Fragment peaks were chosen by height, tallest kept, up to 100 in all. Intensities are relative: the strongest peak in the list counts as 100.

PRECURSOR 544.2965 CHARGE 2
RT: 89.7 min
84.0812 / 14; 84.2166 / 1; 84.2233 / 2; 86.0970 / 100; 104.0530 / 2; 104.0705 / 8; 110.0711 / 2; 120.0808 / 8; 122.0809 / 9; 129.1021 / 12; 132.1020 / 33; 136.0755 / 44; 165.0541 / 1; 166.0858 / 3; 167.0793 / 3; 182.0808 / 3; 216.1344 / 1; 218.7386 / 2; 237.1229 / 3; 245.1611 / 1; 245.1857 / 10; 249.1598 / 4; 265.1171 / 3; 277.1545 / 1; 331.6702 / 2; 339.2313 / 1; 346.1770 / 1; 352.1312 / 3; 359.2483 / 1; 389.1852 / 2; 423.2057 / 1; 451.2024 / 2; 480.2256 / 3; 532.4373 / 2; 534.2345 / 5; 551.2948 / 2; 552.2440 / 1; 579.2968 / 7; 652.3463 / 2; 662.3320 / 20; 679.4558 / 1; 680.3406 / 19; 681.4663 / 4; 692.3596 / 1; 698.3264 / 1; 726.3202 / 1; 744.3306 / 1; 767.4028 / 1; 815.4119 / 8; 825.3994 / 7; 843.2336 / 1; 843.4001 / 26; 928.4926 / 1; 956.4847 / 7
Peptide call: KYGMVTYLL
Confidence: almost certain
Elemental formula: C52H82N10O13S; Calculated mass: 1086.5784 Da; Bond coverage: 5 of 8; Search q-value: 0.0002; Protein: Glycerol-3-phosphate acyltransferase 4 (GPAT4, Q86UL3); Location: 365-373; Taxon: Homo sapiens; Observed mass: 1086.578 Da; Residues whose order the peaks leave open: K1-M4
Ion assignments: y1 (132.1020), y2 (245.1857), b4 (480.2256), b5 (579.2968), b6 (680.3406), b7 (843.4001), b8 (956.4847), b6-18 (662.3320), b6-18^2+ (331.6702), b7-18 (825.3994), a5 (551.2948), a6 (652.3463), a7 (815.4119), a8 (928.4926), int. TY-28 (237.1229), int. YL-28 (249.1598), int. TY (265.1171), int. YL (277.1545), int. YGM (352.1312), int. GMVT (389.1852), int. YGMV (451.2024), K-17 immonium (84.0812), L/I immonium (86.0970), M immonium (104.0530), Y immonium (136.0755)

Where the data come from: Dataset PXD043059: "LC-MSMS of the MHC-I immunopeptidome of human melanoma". Sample source (organism): Homo sapiens. Experimental condition: extract: MHC class I immunoprecipitated peptides. Data were acquired on peptides that had not been treated with a protease. The measurements were made on orbitrap.